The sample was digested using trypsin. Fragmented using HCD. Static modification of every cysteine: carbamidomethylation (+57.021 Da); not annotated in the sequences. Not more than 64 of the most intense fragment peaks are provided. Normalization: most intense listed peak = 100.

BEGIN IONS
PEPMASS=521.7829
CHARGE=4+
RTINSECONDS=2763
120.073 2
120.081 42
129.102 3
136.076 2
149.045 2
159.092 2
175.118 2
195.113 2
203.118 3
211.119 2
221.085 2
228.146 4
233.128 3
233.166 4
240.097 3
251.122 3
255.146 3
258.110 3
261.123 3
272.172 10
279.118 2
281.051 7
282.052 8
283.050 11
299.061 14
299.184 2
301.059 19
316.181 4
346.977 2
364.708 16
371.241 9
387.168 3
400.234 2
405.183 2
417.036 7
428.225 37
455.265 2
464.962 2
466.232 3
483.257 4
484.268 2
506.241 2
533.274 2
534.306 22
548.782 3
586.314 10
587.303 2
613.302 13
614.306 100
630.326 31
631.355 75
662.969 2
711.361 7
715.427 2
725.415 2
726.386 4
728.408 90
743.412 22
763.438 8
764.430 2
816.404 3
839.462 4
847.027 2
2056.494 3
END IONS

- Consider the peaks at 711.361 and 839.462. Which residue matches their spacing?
  gap=128.101; residue=lysine (K); residue mass=128.095

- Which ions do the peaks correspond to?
  175.118 y1+ +R, 272.172 y2+ +P, 371.241 y3+ +V, 534.306 y4+ +Y, 631.355 y5+ +P, 316.181 y5++, 728.408 y6+ +P, 364.708 y6++, 228.146 b2+ +AR, 299.184 b3+ +A, 428.225 b4+ +E, 614.306 b5+ +W, 711.361 b6+ +P, 839.462 b7+ +K, 548.782 b9++ +EQ, 255.146 y2-NH3+, 211.119 b2-NH3+, 613.302 b10-H2O++, 400.234 a4+, 586.314 a5+, 195.113 PP internal, 233.128 PY-CO internal, 240.097 EQ-H2O internal, 258.110 EQ internal, 261.123 PY internal, 387.168 AEW internal, 455.265 FIPP internal, 483.257 PKEQ internal, 533.274 KEQF internal, 630.326 PKEQF internal, 743.412 PKEQFI internal, 120.081 immonium F, 136.076 immonium Y, 159.092 immonium W

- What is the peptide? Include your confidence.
  ARAEWPKEQFIPPYVPR
Confidence in the match: 99%

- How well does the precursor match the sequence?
  Computed m/z 521.7824, giving +1.0 ppm error.